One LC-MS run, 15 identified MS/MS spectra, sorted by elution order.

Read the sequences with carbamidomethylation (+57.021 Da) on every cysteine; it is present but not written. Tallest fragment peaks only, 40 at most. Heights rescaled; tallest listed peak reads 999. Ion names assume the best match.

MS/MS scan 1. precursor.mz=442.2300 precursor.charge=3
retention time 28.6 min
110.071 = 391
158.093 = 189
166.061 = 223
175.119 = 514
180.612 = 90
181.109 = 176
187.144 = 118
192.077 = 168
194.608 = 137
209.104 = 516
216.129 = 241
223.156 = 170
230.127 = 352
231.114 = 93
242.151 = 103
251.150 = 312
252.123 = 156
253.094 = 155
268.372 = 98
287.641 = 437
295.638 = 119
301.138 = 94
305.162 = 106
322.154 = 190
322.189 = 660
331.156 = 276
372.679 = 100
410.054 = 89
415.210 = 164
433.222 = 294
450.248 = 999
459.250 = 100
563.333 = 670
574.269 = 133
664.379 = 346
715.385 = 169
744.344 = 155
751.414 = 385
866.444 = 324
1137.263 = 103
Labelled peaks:
175.119	y1
450.248	y3
563.333	y4
664.379	y5
751.414	y6
866.444	y7
209.104	b2
322.189	b3
459.250	b4
230.127	b4 2+
574.269	b5
287.641	b5 2+
331.156	b6 2+
158.093	y1-NH3
305.162	y2-NH3
433.222	y3-NH3
322.154	b6-H2O 2+
744.344	b7-H2O
372.679	b7-H2O 2+
181.109	a2
223.156	int HL-CO
242.151	int IQ
251.150	int HL
253.094	int HD
110.071	imm(H)
Peptide: AHLHDSTIQFR, 99%
Modified residues: none
Error: -0.2 ppm
Backbone bonds with an ion: 8 of 10
Species: Zalophus californianus

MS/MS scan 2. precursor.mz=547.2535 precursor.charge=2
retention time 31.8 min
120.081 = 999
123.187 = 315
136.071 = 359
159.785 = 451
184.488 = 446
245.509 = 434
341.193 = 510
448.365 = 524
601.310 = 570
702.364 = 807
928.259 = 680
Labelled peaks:
341.193	y3
601.310	y5
702.364	y6
120.081	imm(F)
Peptide: EDFTM[+15.9949]IGHK, 90%
Modified residues: oxidation on M5
Error: +1.3 ppm
Backbone bonds with an ion: 3 of 8
Species: Zalophus californianus

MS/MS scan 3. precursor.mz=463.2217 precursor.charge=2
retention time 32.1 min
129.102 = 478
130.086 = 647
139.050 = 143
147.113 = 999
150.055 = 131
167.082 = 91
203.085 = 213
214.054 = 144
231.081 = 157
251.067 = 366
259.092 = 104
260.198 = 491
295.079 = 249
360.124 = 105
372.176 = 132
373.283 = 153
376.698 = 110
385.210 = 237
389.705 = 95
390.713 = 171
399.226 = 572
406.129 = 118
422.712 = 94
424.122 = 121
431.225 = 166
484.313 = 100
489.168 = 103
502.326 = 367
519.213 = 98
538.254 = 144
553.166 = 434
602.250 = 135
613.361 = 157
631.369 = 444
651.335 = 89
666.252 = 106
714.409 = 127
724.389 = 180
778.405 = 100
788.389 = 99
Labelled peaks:
147.113	y1
260.198	y2
373.283	y3
502.326	y4
631.369	y5
778.405	y6
389.705	y6 2+
295.079	b2
424.122	b3
553.166	b4
666.252	b5
129.102	y1-H2O
130.086	y1-NH3
484.313	y4-H2O
613.361	y5-H2O
714.409	y6-CH4SO
231.081	b2-CH4SO
360.124	b3-CH4SO
489.168	b4-CH4SO
602.250	b5-CH4SO
431.225	p-CH4SO 2+
259.092	int EE
372.176	int EEI
406.129	int M[+15.9949]EE
519.213	int M[+15.9949]EEI
Peptide: M[+15.9949]M[+15.9949]EEIIK, 99%
Modified residues: oxidation on M1 and oxidation on M2
Error: -0.9 ppm
Backbone bonds with an ion: 6 of 6
Species: Zalophus californianus

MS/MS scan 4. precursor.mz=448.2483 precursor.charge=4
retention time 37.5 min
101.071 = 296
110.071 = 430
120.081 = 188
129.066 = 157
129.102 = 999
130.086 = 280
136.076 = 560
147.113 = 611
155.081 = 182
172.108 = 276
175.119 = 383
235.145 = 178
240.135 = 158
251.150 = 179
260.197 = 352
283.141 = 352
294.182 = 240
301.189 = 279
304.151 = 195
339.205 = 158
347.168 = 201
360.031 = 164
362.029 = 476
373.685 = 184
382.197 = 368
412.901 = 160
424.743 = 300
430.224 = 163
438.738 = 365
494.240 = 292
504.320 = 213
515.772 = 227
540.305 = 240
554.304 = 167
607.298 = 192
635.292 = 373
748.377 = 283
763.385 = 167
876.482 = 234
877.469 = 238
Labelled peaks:
147.113	y1
260.197	y2
504.320	y4
763.385	b6
382.197	b6 2+
438.738	b7 2+
515.772	b9 2+
129.102	y1-H2O
130.086	y1-NH3
373.685	b6-NH3 2+
430.224	b7-NH3 2+
283.141	int PGQ
101.071	imm(Q)
110.071	imm(H)
Peptide: KDERPHLPGQQMILK, 90%
Modified residues: none
Error: -1.5 ppm
Backbone bonds with an ion: 6 of 14
Species: Zalophus californianus

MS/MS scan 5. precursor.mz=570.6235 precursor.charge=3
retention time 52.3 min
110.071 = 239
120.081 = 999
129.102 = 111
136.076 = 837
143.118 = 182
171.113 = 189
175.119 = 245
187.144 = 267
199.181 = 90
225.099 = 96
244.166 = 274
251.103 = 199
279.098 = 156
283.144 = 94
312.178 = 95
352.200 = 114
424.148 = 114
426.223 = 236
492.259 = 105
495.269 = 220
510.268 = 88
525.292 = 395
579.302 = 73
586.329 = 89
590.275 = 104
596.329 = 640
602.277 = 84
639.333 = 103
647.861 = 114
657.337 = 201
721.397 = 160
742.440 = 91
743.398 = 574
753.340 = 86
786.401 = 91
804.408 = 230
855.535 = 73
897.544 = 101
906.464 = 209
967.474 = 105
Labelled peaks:
175.119	y1
312.178	y2
426.223	y3
525.292	y4
596.329	y5
743.398	y6
906.464	y7
352.200	b3
510.268	b5
657.337	b6
804.408	b7
967.474	b8
579.302	y5-NH3
492.259	b5-H2O
639.333	b6-H2O
786.401	b7-H2O
187.144	a2
143.118	int AV-CO
171.113	int AV
225.099	int HS
110.071	imm(H)
120.081	imm(F)
136.076	imm(Y)
Peptide: TIHSAFFYFAVNHR, 99%
Modified residues: none
Error: +0.7 ppm
Backbone bonds with an ion: 10 of 13
Species: Zalophus californianus

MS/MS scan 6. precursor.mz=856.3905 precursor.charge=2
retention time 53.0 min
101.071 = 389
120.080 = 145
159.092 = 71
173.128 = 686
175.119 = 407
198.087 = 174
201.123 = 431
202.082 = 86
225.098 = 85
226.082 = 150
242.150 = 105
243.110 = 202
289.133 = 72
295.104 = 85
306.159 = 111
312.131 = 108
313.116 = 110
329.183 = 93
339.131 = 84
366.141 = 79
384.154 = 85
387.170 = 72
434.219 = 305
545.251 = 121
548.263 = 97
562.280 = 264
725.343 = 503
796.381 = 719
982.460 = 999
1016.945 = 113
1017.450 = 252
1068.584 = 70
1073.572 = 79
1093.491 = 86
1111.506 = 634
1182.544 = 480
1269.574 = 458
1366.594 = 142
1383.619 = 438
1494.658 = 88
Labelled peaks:
175.119	y1
306.159	y2
434.219	y4
562.280	y5
725.343	y6
796.381	y7
982.460	y8
1111.506	y9
1182.544	y10
1269.574	y11
1383.619	y12
201.123	b2
329.183	b3
289.133	y2-NH3
545.251	y5-NH3
1093.491	y9-H2O
1366.594	y12-NH3
1494.658	y13-NH3
173.128	a2
202.082	int NS
242.150	int LQ
243.110	int QN
387.170	int AEW
101.071	imm(Q)
159.092	imm(W)
Peptide: SLQNSAEWAYQGAMR, 90%
Modified residues: none
Error: -7.0 ppm
Backbone bonds with an ion: 12 of 14
Species: Zalophus californianus

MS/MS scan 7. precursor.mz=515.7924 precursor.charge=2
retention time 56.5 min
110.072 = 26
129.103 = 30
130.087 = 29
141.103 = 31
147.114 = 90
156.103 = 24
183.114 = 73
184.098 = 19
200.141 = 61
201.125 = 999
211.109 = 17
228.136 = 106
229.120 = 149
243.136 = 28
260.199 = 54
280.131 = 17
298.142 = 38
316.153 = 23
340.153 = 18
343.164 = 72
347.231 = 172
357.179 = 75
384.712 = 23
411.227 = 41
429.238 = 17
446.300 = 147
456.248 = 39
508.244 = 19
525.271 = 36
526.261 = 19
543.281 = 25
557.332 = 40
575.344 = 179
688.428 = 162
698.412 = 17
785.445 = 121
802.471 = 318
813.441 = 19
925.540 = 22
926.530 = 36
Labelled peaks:
147.114	y1
260.199	y2
347.231	y3
446.300	y4
575.344	y5
688.428	y6
802.471	y7
229.120	b2
343.164	b3
456.248	b4
129.103	y1-H2O
130.087	y1-NH3
557.332	y5-H2O
785.445	y7-NH3
211.109	b2-H2O
201.125	a2
200.141	int LN-CO
228.136	int LN
243.136	int LE
298.142	int EVS-H2O
316.153	int EVS
357.179	int NLE
429.238	int LEVS
Peptide: DLNLEVSIK, 99%
Modified residues: none
Error: -0.4 ppm
Backbone bonds with an ion: 7 of 8
Species: Zalophus californianus

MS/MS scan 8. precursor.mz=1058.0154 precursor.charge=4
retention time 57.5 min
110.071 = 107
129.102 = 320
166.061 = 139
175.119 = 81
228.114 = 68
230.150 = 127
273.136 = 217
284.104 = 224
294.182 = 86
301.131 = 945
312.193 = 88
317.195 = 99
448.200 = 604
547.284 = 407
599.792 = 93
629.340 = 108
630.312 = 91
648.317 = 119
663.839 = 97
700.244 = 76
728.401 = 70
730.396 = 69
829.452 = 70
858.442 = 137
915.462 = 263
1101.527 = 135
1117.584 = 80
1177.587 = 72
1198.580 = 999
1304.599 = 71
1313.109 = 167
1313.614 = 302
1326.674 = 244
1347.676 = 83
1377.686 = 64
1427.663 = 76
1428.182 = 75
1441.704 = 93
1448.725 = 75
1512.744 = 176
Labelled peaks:
175.119	y1
317.195	y3
547.284	y5
915.462	y9
1101.527	y11
1198.580	y12
599.792	y12 2+
1326.674	y13
663.839	y13 2+
1441.704	y14
1512.744	y15
1313.109	y25 2+
1427.663	y27 2+
301.131	b2
448.200	b3
648.317	b5
858.442	b7
1177.587	b10
1304.599	y25-NH3 2+
630.312	b5-H2O
273.136	a2
230.150	int TK
294.182	int TPL-H2O
312.193	int TPL
629.340	int PLTSMV
700.244	int PEDNED
110.071	imm(H)
1313.614	y25 2+ iso1
Peptide: YHFVTPLTSMVVTKPEDNEDQTAIADKPGEGPVDTEAAR, 90%
Modified residues: none
Error: +1.3 ppm
Backbone bonds with an ion: 16 of 38
Species: Zalophus californianus

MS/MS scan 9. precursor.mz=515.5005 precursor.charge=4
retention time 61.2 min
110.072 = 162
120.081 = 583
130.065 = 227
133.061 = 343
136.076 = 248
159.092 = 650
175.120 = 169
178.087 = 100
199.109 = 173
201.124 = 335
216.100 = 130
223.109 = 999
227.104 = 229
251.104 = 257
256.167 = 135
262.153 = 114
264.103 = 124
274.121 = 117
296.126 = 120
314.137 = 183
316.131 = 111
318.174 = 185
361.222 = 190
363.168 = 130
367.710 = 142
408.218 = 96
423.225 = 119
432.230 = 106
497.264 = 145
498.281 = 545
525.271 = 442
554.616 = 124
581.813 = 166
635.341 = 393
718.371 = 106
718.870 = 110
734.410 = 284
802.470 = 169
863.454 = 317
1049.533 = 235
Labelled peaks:
175.120	y1
262.153	y2
361.222	y3
498.281	y4
635.341	y5
318.174	y5 2+
734.410	y6
367.710	y6 2+
863.454	y7
432.230	y7 2+
1049.533	y8
525.271	y8 2+
581.813	y9 2+
718.371	y11 2+
554.616	y13 3+
251.104	b2
423.225	y7-H2O 2+
223.109	a2
199.109	int PE-CO
227.104	int PE
274.121	int SW
296.126	int PES-H2O
314.137	int PES
316.131	int WE
110.072	imm(H)
120.081	imm(F)
136.076	imm(Y)
159.092	imm(W)
718.870	y11 2+ iso1
Peptide: SYFPESWLWEVHHVSR, 99%
Modified residues: none
Error: -0.9 ppm
Backbone bonds with an ion: 12 of 15
Species: Zalophus californianus

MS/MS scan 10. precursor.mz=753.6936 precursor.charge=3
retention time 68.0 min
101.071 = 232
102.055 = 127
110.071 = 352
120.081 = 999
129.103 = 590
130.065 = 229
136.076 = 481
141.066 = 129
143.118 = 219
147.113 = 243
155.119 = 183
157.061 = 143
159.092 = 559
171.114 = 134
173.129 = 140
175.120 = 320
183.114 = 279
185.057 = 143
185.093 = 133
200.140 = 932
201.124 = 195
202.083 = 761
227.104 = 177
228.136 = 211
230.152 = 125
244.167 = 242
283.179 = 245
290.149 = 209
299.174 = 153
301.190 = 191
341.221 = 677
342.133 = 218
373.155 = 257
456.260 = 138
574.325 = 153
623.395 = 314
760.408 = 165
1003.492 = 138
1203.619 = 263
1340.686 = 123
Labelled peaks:
147.113	y1
574.325	y5
760.408	y6
1003.492	y8
1203.619	y10
1340.686	y11
228.136	b2
129.103	y1-H2O
200.140	a2
301.190	a3
373.155	int DWA
101.071	imm(Q)
102.055	imm(E)
110.071	imm(H)
120.081	imm(F)
159.092	imm(W)
Peptide: NLTDFAEQHSIQDWAENLK, 90%
Modified residues: none
Error: -0.6 ppm
Backbone bonds with an ion: 7 of 18
Species: Zalophus californianus

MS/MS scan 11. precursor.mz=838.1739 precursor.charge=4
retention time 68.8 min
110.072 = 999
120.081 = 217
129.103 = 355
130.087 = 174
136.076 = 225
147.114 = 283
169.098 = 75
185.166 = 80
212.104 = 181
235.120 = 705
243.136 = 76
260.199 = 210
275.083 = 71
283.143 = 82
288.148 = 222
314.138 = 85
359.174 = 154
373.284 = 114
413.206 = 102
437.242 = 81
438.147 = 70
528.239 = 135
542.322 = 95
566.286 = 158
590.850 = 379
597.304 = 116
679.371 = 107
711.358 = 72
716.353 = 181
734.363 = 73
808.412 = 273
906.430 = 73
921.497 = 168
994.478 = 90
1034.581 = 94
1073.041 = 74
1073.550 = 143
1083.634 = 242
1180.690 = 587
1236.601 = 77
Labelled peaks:
147.114	y1
260.199	y2
373.284	y3
1083.634	y9
542.322	y9 2+
1180.690	y10
590.850	y10 2+
1073.041	y18 2+
235.120	b2
734.363	b7
129.103	y1-H2O
130.087	y1-NH3
288.148	b3-H2O
716.353	b7-H2O
359.174	b7-NH3 2+
169.098	int PA
212.104	int PN
243.136	int EI
275.083	int NC
437.242	int PPEI
438.147	int NCY
566.286	int PPEIE
597.304	int PAENGK
679.371	int PPEIEI
711.358	int PEIEIE
110.072	imm(H)
120.081	imm(F)
136.076	imm(Y)
1073.550	y18 2+ iso1
Peptide: HPAENGKPNFLNCYVSGFHPPEIEIELLK, 90%
Modified residues: only the fixed ones
Error: +1.9 ppm
Backbone bonds with an ion: 8 of 28
Species: Zalophus californianus

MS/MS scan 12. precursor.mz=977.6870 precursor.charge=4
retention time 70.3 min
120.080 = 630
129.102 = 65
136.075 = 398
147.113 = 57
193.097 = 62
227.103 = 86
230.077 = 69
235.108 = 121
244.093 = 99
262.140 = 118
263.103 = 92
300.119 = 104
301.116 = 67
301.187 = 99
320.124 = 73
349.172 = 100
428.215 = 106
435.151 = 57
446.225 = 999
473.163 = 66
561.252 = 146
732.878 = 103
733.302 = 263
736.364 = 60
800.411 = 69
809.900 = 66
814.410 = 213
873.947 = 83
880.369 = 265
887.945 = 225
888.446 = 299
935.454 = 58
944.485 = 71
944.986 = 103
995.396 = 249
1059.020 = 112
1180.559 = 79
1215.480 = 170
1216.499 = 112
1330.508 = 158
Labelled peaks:
147.113	y1
262.140	y2
349.172	y3
446.225	y4
561.252	y5
733.302	y7
880.369	y8
995.396	y9
1215.480	y11
1330.508	y12
732.878	b13 2+
814.410	b14 2+
887.945	b15 2+
944.485	b16 2+
1059.020	b19 2+
1180.559	b22 2+
428.215	y4-H2O
129.102	a2
227.103	int PE
230.077	int GGD
235.108	int YA
244.093	int GDA
263.103	int FD
300.119	int DPS
301.116	int GGDA
320.124	int FDG
435.151	int DFGD
120.080	imm(F)
136.075	imm(Y)
888.446	b15 2+ iso1
944.986	b16 2+ iso1
Peptide: VGPEADKYRLTYAYFIGGDAGDAFDGYDFGDDPSDK, 90%
Modified residues: none
Error: +0.4 ppm
Backbone bonds with an ion: 16 of 35
Species: Zalophus californianus

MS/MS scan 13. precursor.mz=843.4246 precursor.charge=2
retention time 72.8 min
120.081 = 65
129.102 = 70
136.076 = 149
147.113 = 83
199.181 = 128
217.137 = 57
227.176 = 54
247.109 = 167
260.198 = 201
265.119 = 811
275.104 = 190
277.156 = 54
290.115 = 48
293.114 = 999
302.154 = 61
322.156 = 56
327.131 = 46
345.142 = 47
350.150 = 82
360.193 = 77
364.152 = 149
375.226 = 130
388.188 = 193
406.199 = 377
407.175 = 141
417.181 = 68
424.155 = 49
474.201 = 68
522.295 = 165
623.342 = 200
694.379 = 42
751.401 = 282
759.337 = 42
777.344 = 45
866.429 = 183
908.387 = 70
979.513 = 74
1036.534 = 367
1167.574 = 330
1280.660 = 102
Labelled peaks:
147.113	y1
260.198	y2
375.226	y3
522.295	y4
623.342	y5
694.379	y6
751.401	y7
866.429	y8
979.513	y9
1036.534	y10
1167.574	y11
1280.660	y12
293.114	b2
406.199	b3
129.102	y1-H2O
275.104	b2-H2O
388.188	b3-H2O
265.119	a2
199.181	int LI-CO
227.176	int LI
277.156	int YL
302.154	int IMG
345.142	int DGAT
364.152	int TFD
417.181	int MGLD
120.081	imm(F)
136.076	imm(Y)
Peptide: EYLIMGLDGATFDLK, 99%
Modified residues: none
Error: -2.1 ppm
Backbone bonds with an ion: 13 of 14
Species: Zalophus californianus

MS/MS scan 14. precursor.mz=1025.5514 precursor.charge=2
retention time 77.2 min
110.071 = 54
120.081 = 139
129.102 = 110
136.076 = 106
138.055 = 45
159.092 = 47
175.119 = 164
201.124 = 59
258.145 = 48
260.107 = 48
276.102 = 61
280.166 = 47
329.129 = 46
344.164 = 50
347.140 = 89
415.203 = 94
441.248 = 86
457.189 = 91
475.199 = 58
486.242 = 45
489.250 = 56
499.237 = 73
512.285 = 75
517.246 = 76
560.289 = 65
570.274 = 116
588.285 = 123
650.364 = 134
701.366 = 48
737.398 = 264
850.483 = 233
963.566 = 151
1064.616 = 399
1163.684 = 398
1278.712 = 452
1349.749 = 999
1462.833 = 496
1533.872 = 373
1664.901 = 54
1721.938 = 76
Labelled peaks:
175.119	y1
650.364	y6
737.398	y7
850.483	y8
963.566	y9
1064.616	y10
1163.684	y11
1278.712	y12
1349.749	y13
1462.833	y14
1533.872	y15
1664.901	y16
1721.938	y17
517.246	b6
588.285	b7
701.366	b8
499.237	b6-H2O
570.274	b7-H2O
489.250	a6
560.289	a7
201.124	int LS
258.145	int GLS
260.107	int GMA
276.102	int SGM
347.140	int SGMA
120.081	imm(F)
Peptide: AGLSGMAIADVTLLSGFSALR, 99%
Modified residues: none
Error: -2.2 ppm
Backbone bonds with an ion: 13 of 20
Species: Zalophus californianus

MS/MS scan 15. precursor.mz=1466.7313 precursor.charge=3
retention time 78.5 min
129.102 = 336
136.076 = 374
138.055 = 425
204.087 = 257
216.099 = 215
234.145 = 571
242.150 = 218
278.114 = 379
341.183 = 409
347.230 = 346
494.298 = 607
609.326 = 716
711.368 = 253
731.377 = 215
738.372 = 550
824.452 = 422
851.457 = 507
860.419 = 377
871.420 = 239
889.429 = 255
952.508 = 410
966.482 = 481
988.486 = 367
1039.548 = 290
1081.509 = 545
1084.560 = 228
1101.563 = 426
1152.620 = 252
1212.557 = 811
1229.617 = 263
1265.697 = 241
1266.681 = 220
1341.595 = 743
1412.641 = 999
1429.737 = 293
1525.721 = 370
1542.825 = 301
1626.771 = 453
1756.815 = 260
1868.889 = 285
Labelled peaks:
234.145	y2
347.230	y3
494.298	y4
609.326	y5
738.372	y6
851.457	y7
966.482	y8
1081.509	y9
1212.557	y10
1341.595	y11
1412.641	y12
1525.721	y13
1626.771	y14
1868.889	y16
278.114	b2
731.377	b6
860.419	b7
988.486	b8
1101.563	b9
1229.617	b10
1429.737	b12
1542.825	b13
129.102	y1-H2O
216.099	int QS
242.150	int QL
341.183	int PDK
711.368	int PDKLEQ
136.076	imm(Y)
Peptide: YNPDKLEQLQSIITATSANTELVLETLAEMDDLEDFLSK, 99%
Modified residues: none
Error: -0.1 ppm
Backbone bonds with an ion: 22 of 38
Species: Zalophus californianus

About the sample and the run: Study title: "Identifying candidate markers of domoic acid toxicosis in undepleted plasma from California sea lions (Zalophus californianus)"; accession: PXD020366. Material from Zalophus californianus was analysed. Conditions of this sample: material: plasma, undepleted. The peptides come from proteins digested with trypsin. The peptides were measured on Orbitrap Fusion Lumos.